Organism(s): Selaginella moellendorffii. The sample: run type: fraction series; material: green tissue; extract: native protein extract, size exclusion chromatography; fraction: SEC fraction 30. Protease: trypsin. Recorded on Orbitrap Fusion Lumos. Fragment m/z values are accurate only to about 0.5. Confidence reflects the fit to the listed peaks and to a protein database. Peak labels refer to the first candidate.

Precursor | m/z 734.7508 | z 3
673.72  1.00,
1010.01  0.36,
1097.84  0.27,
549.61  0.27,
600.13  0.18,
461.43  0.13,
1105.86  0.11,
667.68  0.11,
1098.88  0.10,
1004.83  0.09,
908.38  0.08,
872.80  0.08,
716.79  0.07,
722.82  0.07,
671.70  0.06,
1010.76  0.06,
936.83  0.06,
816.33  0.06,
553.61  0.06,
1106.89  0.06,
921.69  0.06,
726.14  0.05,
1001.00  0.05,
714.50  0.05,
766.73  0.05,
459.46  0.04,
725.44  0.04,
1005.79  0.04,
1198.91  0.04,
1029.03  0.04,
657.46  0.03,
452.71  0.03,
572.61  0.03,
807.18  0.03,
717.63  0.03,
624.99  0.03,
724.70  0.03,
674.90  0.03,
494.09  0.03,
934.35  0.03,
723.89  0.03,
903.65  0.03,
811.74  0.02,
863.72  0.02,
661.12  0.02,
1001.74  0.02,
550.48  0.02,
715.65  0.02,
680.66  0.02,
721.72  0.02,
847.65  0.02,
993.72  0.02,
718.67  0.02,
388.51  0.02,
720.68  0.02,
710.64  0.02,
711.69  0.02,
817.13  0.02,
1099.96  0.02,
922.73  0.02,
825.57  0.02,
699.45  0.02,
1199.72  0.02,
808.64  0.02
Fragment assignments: 388.51: y3 +QLK | 459.46: y4 +A | 572.61: y5 +L | 671.70: y6 +V | 1097.84: y10 | 549.61: y10²⁺ | 1198.91: y11 +T | 600.13: y11²⁺ | 847.65: y16²⁺ | 1010.01: y19²⁺ +PVK | 673.72: y19³⁺ | 721.72: b7 | 1004.83: b10 +PSV | 1105.86: b11 +T | 553.61: b11²⁺ | 766.73: b15²⁺ | 816.33: b16²⁺ +V | 872.80: b17²⁺ +L | 908.38: b18²⁺ +A | 667.68: y19-H2O³⁺ | 1005.79: b10 13C | 1098.88: y10 13C | 1106.89: b11 13C | 1199.72: y11 13C
Proposed peptide: ALPVKPDPSVTPDDVVLAQLK
Posterior probability: 99%
Other candidates: none close
Mods: none; Molecular formula: C100H168N24O31; Calculated monoisotopic mass: 2201.2307 Da; Mass error: -0.1 ppm